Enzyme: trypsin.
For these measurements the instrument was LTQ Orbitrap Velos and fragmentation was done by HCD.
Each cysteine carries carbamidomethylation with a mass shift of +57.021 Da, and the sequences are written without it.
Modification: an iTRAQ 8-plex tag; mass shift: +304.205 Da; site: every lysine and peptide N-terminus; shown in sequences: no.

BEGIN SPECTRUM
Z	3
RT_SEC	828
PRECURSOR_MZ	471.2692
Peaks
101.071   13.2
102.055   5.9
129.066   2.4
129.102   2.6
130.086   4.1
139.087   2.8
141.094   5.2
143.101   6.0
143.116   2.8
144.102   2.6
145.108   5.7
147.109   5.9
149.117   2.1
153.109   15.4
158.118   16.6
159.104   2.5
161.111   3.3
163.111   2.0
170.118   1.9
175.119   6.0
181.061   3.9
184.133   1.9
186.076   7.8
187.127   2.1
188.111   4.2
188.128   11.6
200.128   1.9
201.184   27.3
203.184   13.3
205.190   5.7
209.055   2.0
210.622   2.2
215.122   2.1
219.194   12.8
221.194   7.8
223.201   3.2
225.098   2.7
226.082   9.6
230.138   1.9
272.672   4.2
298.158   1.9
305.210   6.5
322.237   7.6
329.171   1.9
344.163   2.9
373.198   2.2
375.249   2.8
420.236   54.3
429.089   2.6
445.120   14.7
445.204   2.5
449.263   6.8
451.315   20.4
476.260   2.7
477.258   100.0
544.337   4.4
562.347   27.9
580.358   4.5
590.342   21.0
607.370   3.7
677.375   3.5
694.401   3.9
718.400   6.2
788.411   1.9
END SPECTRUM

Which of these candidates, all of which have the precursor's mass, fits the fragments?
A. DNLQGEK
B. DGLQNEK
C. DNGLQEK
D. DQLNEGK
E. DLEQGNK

B - DGLQNEK. Matches (b and y ions) = 3 for A, 7 for B, 3 for C, 2 for D and 2 for E.

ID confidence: 0.99
Annotated peaks: 101.071 is imm. Q, 102.055 is imm. E, 305.210 is cleaved tag, 420.236 is b1, 449.263 is a2, 451.315 is y1, 477.258 is b2, 562.347 is a3, 580.358 is y2, 590.342 is b3, 677.375 is y3-NH3, 694.401 is y3, 718.400 is b4